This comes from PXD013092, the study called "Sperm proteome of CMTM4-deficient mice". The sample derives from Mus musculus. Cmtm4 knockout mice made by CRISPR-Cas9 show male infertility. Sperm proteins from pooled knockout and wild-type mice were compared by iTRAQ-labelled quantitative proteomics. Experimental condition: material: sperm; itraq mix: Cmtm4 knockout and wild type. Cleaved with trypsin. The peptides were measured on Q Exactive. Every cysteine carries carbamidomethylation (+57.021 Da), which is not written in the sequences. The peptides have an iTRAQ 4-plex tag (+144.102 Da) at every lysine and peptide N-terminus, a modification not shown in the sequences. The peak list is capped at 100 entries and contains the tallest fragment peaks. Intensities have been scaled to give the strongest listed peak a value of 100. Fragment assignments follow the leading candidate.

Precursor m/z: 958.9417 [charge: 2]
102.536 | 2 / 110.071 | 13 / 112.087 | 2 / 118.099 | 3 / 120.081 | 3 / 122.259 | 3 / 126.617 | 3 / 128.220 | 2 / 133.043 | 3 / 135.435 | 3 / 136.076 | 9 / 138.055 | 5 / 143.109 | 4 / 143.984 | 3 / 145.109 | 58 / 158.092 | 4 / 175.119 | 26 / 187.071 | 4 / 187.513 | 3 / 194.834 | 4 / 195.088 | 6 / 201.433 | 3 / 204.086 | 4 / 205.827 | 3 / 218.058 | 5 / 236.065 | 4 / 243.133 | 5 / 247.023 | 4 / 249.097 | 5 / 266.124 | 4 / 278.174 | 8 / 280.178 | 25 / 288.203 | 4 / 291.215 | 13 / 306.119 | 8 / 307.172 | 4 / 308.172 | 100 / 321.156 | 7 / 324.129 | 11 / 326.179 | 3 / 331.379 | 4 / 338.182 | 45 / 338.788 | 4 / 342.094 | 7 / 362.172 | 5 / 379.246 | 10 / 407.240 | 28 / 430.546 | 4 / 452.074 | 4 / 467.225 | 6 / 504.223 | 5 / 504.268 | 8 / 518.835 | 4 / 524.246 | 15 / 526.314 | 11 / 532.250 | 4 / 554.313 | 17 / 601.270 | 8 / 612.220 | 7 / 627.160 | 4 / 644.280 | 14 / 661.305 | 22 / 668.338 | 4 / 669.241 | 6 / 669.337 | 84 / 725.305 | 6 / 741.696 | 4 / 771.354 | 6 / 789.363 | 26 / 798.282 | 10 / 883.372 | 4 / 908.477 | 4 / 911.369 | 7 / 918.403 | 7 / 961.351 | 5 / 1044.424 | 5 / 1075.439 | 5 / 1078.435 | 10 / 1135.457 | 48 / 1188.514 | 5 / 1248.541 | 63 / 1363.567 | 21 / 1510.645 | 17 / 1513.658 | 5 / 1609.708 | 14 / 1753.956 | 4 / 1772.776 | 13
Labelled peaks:
immonium H: 110.071
immonium R-NH3: 112.087
immonium F: 120.081
immonium C(cam): 133.043
immonium Y: 136.076
intact tag: 145.109
y1-NH3: 158.092
y1: 175.119
int GE: 187.071
int HG: 195.088
int GC: 218.058
int QH: 266.124
a1: 280.178
int HGE-H2O: 306.119
b1: 308.172
y2-NH3: 321.156
int HGE: 324.129
y2: 338.182
int VFD: 362.172
a2: 379.246
b2: 407.240
y3: 467.225
y4: 524.246
a3: 526.314
b3: 554.313
y5-NH3: 644.280
y5: 661.305
b4: 669.337
y6-H2O: 771.354
y6: 789.363
y7: 918.403
y8: 1078.435
y9: 1135.457
y10: 1248.541
y11: 1363.567
y12: 1510.645
y13: 1609.708
Best match: YVFDIGCEQHGEYR
P(correct): 99%
Runners-up: nothing close
Modifications: only the fixed ones
Formula: C82[13C]3H121N22[15N]O26S
Error: +2.3 ppm
Share of listed intensity explained: 75%
Backbone bonds with an ion: 13 of 13
Source protein: Radial spoke head 1 homolog (Rsph1, Q8VIG3)
Position in protein: 174-187
Organism: Mus musculus
Residues the ladder does not order: none